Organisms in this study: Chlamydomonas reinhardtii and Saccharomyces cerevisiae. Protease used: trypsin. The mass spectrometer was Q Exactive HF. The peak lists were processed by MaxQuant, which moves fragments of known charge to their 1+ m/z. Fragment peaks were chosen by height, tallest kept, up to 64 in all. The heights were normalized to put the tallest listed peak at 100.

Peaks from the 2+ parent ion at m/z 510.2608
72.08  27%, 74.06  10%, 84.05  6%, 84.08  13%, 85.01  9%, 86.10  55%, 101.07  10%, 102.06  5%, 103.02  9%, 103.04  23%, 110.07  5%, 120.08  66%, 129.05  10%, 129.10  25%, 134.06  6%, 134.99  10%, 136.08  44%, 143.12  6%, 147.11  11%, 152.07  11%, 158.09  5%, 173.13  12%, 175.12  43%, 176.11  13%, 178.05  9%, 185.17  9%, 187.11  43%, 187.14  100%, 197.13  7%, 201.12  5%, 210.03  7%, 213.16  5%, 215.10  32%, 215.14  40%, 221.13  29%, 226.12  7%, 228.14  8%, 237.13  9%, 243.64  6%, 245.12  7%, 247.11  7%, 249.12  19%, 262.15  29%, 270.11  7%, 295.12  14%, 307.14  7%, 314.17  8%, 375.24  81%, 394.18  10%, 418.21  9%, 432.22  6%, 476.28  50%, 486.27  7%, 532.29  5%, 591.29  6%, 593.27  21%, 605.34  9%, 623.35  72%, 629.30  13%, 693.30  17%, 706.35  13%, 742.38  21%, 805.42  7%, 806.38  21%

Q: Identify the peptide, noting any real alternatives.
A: DVVLAQSC[Carbamidomethyl]K
Match confidence: 99%

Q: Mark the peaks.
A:
72.08  V immonium
84.05  Q-NH3 immonium
84.08  K-NH3 immonium
86.10  L/I immonium
101.07  Q immonium
129.10  y1-H2O
147.11  y1
187.11  a2
215.10  b2
307.14  y2
314.17  b3
394.18  y3
593.27  y5
706.35  y6
805.42  y7

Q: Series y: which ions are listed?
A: y1, y2, y3, y5, y6 and y7.

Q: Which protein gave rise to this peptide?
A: Translation initiation factor eIF2B subunit epsilon (GCD6, P32501, Saccharomyces cerevisiae), residues 330 to 338.

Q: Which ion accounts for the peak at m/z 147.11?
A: Ion: y1. m/z: 147.11. Corresponds to the last residue (K), charge 1+.

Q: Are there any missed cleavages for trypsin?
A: Missed sites: 0.